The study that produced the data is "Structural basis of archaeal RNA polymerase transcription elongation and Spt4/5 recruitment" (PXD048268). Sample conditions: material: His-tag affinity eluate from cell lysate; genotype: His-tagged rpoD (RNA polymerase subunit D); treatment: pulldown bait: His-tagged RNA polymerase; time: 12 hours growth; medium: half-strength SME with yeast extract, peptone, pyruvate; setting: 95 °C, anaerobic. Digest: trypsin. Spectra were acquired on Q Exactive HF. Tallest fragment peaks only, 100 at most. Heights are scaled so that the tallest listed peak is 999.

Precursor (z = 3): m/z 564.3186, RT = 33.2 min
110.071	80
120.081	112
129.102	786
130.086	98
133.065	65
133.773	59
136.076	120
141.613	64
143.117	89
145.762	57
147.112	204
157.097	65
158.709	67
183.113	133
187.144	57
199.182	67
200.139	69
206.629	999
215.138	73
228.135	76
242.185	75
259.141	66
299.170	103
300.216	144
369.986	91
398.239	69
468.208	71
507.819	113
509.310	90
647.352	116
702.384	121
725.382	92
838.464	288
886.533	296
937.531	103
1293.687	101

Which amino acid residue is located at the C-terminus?
Lysine (K)

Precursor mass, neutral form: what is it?
1689.934 Da; that is (m/z − 1.00728) times 3.

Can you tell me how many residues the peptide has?
It contains 15 residues.

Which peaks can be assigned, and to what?
147.11 → y1
509.31 → y4
725.38 → y6
838.46 → y7
937.53 → y8
1293.69 → y11
647.35 → y11^2
157.10 → b2
398.24 → b4
130.09 → y1-NH3
200.14 → y2-H2O
702.38 → y12-H2O^2
129.10 → a2
242.19 → a3
187.14 → int IT-CO
215.14 → int IT
228.14 → int QV
299.17 → int GIQ
136.08 → imm(Y)

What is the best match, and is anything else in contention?
VGIQVQEVITDKYAK (99%)

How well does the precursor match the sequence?
The calculated m/z equals 564.3173; accordingly, the error equals +2.3 ppm.

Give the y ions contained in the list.
y1, y4, y6, y7, y8 and y11.

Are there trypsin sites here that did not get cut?
1 altogether: after K12.

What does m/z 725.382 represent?
The annotation at m/z 725.382 is y6, which stands for the last 6 residues (TDKYAK), charge 1+.